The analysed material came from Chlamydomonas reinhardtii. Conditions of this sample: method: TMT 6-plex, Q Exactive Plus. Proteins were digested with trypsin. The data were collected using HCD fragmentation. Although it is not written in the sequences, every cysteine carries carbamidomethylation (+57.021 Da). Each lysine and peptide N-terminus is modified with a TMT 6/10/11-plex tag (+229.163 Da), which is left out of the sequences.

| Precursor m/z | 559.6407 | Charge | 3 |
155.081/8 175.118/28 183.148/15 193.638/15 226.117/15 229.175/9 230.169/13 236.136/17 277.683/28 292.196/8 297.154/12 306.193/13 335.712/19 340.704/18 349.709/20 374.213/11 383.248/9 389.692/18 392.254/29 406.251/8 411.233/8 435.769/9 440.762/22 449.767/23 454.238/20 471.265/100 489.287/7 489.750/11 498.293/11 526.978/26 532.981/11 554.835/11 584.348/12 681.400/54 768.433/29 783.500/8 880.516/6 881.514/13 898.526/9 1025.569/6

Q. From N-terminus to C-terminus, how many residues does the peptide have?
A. Number of residues: 14.

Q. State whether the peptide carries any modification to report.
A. Yes. Modification entry: phosphorylation on S3.

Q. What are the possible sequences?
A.
* RVS[Phospho]GSISPLPGAAR - 99%

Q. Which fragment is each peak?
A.
155.08  int. PG
175.12  y1
193.64  b1(2+)
226.12  int. PGA
230.17  cleaved tag
236.14  y5(2+)
277.68  b3-H3PO4(2+)
297.15  int. PGAA
306.19  b4-H3PO4(2+)
349.71  b5-H3PO4(2+)
374.21  y4
389.69  b5-H2O(2+)
406.25  b6-H3PO4(2+)
449.77  b7-H3PO4(2+)
454.24  y5-NH3
471.27  y5
489.75  b7-H2O(2+)
498.29  b8-H3PO4(2+)
526.98  precursor-H3PO4(3+)
554.84  b9-H3PO4(2+)
584.35  y6
681.40  y7
768.43  y8
881.51  y9
898.53  b7-H3PO4
1025.57  y11

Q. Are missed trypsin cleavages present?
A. 1 altogether: after R1.

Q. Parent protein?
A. AAA+ ATPase domain-containing protein (CHLRE_06g297850v5, A0A2K3DQQ4), residues 295 to 308.